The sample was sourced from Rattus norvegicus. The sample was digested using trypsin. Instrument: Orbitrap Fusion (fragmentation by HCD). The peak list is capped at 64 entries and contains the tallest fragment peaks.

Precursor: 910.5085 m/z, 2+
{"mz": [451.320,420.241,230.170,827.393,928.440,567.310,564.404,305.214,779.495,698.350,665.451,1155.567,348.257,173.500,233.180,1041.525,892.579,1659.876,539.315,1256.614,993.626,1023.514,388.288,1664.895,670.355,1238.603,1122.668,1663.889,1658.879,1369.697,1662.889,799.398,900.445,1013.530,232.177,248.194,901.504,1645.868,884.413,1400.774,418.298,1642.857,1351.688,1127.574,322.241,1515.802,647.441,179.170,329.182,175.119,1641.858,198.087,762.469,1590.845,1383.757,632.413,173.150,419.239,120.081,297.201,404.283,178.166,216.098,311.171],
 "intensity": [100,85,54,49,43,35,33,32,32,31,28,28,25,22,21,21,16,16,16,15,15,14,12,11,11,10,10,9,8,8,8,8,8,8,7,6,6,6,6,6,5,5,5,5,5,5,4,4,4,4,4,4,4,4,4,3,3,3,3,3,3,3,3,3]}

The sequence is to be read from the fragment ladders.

Given a precursor m/z of 910.5085 and a charge of 2+, the neutral mass equals 1819.002 Da.

The y series is read from the C-terminus and starts from water plus a proton (19.018):
y1 451.320: +432.302 = K(+304.21)
y2 564.404: +113.084 = L/I
y3 665.451: +101.047 = T
y4 779.495: +114.044 = N
y5 892.579: +113.084 = L/I
y6 993.626: +101.047 = T
y7 1122.668: +129.042 = E
y9 1400.774: +278.106 = a gap, perhaps D + Y, or F + M
From: last y ion; to: whole peptide (MH+); difference: 419.24 = D with the terminal +304.21

b series from the N-terminal end, starting value H+ (1.007):
b1 420.241: +419.234 = D with the terminal +304.21
b2 567.310: +147.069 = F
b3 698.350: +131.040 = M
b4 827.393: +129.043 = E
b5 928.440: +101.047 = T
b6 1041.525: +113.085 = L/I
b7 1155.567: +114.042 = N
b8 1256.614: +101.047 = T
b9 1369.697: +113.083 = L/I
The whole peptide (MH+ - H2O) lies 432.30 above the last b ion, matching K(+304.21)

The peptide that matches is (tmtpro)-DFMETLNTLK(tmtpro), with a calculated mass of 1819.005 Da. Caveat: nothing in these steps tells L from I.

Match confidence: firm
Identified fragments: 120.081 -> immonium F; 198.087 -> internal-NT-H2O; 216.098 -> internal-NT; 305.214 -> whole tag; 311.171 -> internal-TLN-H2O; 329.182 -> internal-TLN; 420.241 -> b1; 451.320 -> y1; 539.315 -> a2; 564.404 -> y2; 567.310 -> b2; 647.441 -> y3-H2O; 665.451 -> y3; 670.355 -> a3; 698.350 -> b3; 762.469 -> y4-NH3; 779.495 -> y4; 799.398 -> a4; 827.393 -> b4; 892.579 -> y5; 900.445 -> a5; 901.504 -> parent-H2O^2; 928.440 -> b5; 993.626 -> y6; 1013.530 -> a6; 1023.514 -> b6-H2O; 1041.525 -> b6; 1122.668 -> y7; 1127.574 -> a7; 1155.567 -> b7; 1238.603 -> b8-H2O; 1256.614 -> b8; 1351.688 -> b9-H2O; 1369.697 -> b9; 1383.757 -> y9-NH3; 1400.774 -> y9